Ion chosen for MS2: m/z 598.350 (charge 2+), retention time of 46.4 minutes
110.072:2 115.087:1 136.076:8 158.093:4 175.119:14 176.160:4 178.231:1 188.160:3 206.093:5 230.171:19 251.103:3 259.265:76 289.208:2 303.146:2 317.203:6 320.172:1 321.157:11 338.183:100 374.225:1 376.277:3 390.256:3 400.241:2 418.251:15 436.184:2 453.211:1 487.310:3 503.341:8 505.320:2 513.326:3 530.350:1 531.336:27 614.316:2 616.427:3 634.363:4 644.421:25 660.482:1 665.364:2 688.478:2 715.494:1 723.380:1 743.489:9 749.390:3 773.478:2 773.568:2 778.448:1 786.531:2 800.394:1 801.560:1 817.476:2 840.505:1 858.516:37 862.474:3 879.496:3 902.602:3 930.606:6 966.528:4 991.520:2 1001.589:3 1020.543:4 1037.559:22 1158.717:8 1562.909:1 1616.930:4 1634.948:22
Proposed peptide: (tmt)-STIIVDYR - 0.99
Modifications: a TMT 6/10/11-plex tag on the N-terminus
Chemical formula: C51[13C]4H91N12[15N]O16
Theoretical neutral mass: 1194.6811 Da
Bond coverage: 7 of 7
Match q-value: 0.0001
Organism: Bacillus subtilis
Order taken from the database: none
Peak annotations:
* 338.183 = y2
* 858.516 = b6
* 531.336 = b3
* 644.421 = b4
* 230.171 = whole tag
* 418.251 = b2
* 175.119 = y1
* 321.157 = y2-NH3
* 743.489 = b5
* 503.341 = a3
* 136.076 = imm Y
* 317.203 = b1
* 158.093 = y1-NH3
* 616.427 = a4
* 879.496 = y7
* 390.256 = a2
* 513.326 = b3-H2O
* 862.474 = y7-NH3
* 289.208 = a1
* 400.241 = b2-H2O
* 436.184 = y3-NH3
* 665.364 = y5
* 778.448 = y6
* 453.211 = y3
* 320.172 = y2-H2O
* 715.494 = a5
* 840.505 = b6-H2O
Probable second peptide in the scan: (tmt)-TK(tmt)LELDEEK(tmt), charge 3, m/z 598.03; its peaks: y1 376.277, y2 505.320, y3 634.363, b2 688.478, y4 749.390, b3 801.560, b4 930.606, y6 991.520, b6 1158.717

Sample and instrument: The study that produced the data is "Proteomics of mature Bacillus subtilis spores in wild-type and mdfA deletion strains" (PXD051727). Sample species: Bacillus subtilis PY79. Sample conditions: strain: PY79; material: mature spores; extract: high pH reversed-phase peptide fraction; fraction: 3. The protease used was trypsin. MS/MS acquired on Orbitrap Fusion.